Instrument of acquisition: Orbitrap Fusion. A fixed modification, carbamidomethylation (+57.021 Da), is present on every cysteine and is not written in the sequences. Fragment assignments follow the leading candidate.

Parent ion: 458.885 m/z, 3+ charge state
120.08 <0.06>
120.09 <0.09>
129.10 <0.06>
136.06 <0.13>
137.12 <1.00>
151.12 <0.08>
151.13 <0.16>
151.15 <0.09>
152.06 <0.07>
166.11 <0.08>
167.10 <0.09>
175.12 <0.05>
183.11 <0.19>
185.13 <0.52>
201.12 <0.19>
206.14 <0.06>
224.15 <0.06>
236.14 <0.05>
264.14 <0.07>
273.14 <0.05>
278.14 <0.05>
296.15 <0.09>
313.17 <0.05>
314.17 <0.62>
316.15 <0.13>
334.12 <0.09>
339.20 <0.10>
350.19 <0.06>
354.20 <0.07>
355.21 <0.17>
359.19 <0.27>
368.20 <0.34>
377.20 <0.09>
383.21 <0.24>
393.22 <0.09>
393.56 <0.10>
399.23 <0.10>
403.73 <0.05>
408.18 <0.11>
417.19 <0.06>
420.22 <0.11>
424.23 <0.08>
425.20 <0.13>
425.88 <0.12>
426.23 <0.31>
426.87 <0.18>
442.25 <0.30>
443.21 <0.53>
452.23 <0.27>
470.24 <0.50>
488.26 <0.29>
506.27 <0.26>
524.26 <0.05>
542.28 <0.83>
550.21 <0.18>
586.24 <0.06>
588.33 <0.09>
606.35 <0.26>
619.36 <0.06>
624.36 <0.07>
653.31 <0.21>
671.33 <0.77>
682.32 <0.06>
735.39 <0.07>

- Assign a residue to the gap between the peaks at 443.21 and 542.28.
  Taking the difference yields 99.07, in agreement with valine (V), residue mass 99.07.

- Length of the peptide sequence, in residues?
  10 residues in total.

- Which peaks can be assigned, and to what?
  y1 at 185.13, y2 at 314.17, y3 at 443.21, y4 at 542.28, y5 at 671.33, b2 at 334.12, b6 2+ at 417.19, y3-H2O at 425.20, y4-H2O at 524.26, y5-H2O at 653.31, b2-H3PO4 at 236.14, b3-H3PO4 at 383.21, b4-H3PO4 at 470.24, b4-H2O at 550.21, b5-H3PO4 at 606.35, b6-H3PO4 at 735.39, b6-H3PO4 2+ at 368.20, b6-H2O 2+ at 408.18, precursor-H3PO4 3+ at 426.23, SK[Label:13C(6)15N(2)]-H2O internal at 206.14, SK[Label:13C(6)15N(2)] internal at 224.15, F immonium at 120.08

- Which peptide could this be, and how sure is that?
  R[Label:13C(6)15N(4)]S[Phospho]FSK[Label:13C(6)15N(2)]EVEER[Label:13C(6)15N(4)]
Chance of being right: 0.95

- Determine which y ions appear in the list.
  y1, y2, y3, y4 and y5.

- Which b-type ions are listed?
  b2 and b6.

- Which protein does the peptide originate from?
  Eukaryotic translation initiation factor 4 gamma 1 (EIF4G1, Q04637), residues 1184 to 1193.